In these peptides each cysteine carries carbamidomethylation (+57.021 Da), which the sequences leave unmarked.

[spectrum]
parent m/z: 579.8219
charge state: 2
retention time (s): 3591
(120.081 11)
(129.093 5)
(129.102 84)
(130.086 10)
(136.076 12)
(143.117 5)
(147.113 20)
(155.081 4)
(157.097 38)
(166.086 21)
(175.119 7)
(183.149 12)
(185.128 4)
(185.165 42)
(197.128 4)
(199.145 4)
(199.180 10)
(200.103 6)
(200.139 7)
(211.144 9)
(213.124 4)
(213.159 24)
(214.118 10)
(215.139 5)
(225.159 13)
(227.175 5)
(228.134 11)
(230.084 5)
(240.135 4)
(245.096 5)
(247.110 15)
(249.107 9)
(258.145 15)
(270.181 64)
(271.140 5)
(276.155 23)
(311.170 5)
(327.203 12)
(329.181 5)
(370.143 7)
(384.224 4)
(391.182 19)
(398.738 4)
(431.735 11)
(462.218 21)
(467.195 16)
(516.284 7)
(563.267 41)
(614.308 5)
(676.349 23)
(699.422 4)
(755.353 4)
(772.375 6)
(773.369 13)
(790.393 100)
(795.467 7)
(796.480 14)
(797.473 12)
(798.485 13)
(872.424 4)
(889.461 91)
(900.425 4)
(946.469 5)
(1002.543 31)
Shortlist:
1. GVIVNLTADEK - 99%
Modifications: none; Formula: C50H87N13O18; Intensity explained: 70%; Bond coverage: 9 of 10; Neutral mass: 1157.629 Da; Order not shown by the fragments: G1-V2
Identified fragments: 129.102 -> a2+, 130.086 -> y1-NH3+, 147.113 -> y1+, 157.097 -> b2+, 185.165 -> internal VI-CO, 197.128 -> internal LT-H2O, 200.139 -> internal NL-CO, 213.159 -> internal VI, 214.118 -> internal VN, 215.139 -> internal LT, 228.134 -> internal NL, 258.145 -> y2-H2O+, 270.181 -> b3+, 276.155 -> y2+, 311.170 -> internal NLT-H2O, 327.203 -> internal IVN, 329.181 -> internal NLT, 391.182 -> y3+, 462.218 -> y4+, 563.267 -> y5+, 676.349 -> y6+, 773.369 -> y7-NH3+, 790.393 -> y7+, 889.461 -> y8+, 1002.543 -> y9+

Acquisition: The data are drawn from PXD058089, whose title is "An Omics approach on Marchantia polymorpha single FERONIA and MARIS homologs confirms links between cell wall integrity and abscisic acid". Origin (species): Marchantia polymorpha. Proteins were cut into peptides with trypsin. Spectra were acquired by HCD fragmentation; the instrument was Q Exactive Plus.